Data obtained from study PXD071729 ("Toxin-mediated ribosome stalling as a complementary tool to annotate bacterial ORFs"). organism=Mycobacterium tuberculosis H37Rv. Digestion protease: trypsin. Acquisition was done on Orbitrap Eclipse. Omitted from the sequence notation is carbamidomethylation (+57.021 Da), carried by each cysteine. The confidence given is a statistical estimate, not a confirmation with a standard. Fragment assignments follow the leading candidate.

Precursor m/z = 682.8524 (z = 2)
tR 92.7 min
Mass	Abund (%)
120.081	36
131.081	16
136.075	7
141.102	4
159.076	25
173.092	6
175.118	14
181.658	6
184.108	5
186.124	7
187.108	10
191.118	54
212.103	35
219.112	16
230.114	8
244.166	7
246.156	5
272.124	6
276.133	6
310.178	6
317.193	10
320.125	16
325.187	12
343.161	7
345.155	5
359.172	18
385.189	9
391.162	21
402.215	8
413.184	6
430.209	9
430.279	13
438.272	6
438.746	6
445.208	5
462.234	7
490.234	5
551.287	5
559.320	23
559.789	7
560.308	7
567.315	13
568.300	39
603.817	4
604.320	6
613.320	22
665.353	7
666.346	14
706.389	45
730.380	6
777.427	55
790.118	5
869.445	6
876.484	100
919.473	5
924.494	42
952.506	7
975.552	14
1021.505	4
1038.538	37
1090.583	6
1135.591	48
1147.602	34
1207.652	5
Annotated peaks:
m/z 175.118: y1 +R
m/z 246.156: y2 +A
m/z 317.193: y3 +A
m/z 430.279: y4 +L
m/z 559.320: y5 +E
m/z 706.389: y6 +F
m/z 777.427: y7 +A
m/z 924.494: y8 +F
m/z 1038.538: y9 +N
m/z 1135.591: y10 +P
m/z 568.300: y10^2+
m/z 603.817: y11^2+ +A
m/z 159.076: b2 +SA
m/z 230.114: b3 +A
m/z 1021.505: y9-NH3
m/z 559.789: y10-NH3^2+
m/z 212.103: b3-H2O
m/z 131.081: a2
m/z 191.118: int(FA-CO)
m/z 219.112: int(FA)
m/z 359.172: int(PNF)
m/z 430.209: int(APNF)
m/z 120.081: imm. F
Best match: SAAPNFAFELAAR
Reliability: confident, 99%
Elemental formula: C62H93N17O18; Calculated monoisotopic mass: 1363.6884 Da; Bonds covered: 11 of 12; Protein match: Long-chain-fatty-acid--AMP ligase FadD28 (fadD28, P9WQ59); Residues: 266-278; Precursor neutral mass: 1363.690 Da; Termini: one end was not made by the enzyme; Order taken from the database: S1-A2